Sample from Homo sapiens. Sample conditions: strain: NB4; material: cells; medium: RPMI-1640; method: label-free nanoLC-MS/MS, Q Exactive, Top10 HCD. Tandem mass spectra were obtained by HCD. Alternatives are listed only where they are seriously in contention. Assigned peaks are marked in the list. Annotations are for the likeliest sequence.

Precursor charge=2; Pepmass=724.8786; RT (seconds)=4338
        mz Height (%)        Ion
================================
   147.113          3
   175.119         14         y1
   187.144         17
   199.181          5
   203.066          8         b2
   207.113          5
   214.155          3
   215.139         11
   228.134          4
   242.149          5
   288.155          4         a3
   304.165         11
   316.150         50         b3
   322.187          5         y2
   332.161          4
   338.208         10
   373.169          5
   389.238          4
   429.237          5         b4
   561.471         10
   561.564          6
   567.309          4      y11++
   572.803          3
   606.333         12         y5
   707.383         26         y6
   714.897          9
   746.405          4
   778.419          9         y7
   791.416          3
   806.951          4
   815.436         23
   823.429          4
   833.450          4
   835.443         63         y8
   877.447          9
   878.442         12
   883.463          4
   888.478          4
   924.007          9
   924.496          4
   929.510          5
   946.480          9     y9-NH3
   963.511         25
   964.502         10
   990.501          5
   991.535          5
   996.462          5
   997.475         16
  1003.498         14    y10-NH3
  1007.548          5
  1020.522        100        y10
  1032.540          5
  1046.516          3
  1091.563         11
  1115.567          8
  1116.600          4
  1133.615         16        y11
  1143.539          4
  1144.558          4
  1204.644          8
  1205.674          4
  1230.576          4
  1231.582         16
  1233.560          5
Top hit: SDILGQGATANVFR
ID confidence: 99%
Calculated mass: 1447.7419 Da
Precursor mass error: +0.5 ppm
Protein match: Serine/threonine-protein kinase TBK1 (TBK1, Q9UHD2)
Position in protein: 12-25
Organism: Homo sapiens